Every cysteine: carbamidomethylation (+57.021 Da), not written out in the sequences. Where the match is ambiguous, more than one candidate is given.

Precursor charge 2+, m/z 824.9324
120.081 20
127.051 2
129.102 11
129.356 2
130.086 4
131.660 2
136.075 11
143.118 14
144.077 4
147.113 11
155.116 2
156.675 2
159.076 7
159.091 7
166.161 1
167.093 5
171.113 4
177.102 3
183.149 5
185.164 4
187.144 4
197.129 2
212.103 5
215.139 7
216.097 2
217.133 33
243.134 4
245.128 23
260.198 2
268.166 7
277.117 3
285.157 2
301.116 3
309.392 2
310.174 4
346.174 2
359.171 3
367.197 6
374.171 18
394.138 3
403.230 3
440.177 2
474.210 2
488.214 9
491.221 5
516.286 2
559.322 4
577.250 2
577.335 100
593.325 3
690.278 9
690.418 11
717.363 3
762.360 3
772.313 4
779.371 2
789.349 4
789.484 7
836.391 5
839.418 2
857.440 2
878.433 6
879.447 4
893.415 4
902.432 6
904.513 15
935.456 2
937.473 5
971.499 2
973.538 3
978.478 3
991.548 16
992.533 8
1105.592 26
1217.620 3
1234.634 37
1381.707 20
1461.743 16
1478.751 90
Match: GLPFENSDVIPLGYK (almost certain)
Mods: none | Chemical formula: C77H117N17O23 | Intensity explained: 73% | Cleavages seen: 12 of 14 | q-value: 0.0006 | Protein: T9SS sorting signal type C domain-containing protein (SAMN05444388_1341, A0A1M5WDX0)
Peak identities: y5 = 577.335; y13 = 1478.751; y11 = 1234.634; internal-PF-28 = 217.133; y10 = 1105.592; internal-PF = 245.128; imm(F) = 120.081; y12 = 1381.707; internal-PFE = 374.171; y9 = 991.548; y8 = 904.513; a2 = 143.118; imm(Y) = 136.075; y1-18 = 129.102; y1 = 147.113; y6 = 690.418; internal-PFEN = 488.214; internal-PFENSD = 690.278; b3 = 268.166; y7 = 789.484; y3 = 367.197; y2 = 310.174; y1-17 = 130.086; b2 = 171.113; internal-FE = 277.117; y9-18 = 973.538

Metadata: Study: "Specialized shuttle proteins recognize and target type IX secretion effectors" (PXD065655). Sample: Flavobacterium johnsoniae. Conditions of this sample: strain: CJ1827 (streptomycin-resistant derivative of ATCC 17061); material: cell lysate; medium: Casitone Yeast Extract (CYE); extract: anti-GFP co-immunoprecipitation after DSSO cross-linking. Enzymatic digestion was performed using trypsin. Acquisition instrument: Q Exactive Plus. Where isotope peaks gave a fragment's charge, it was converted to its singly charged m/z.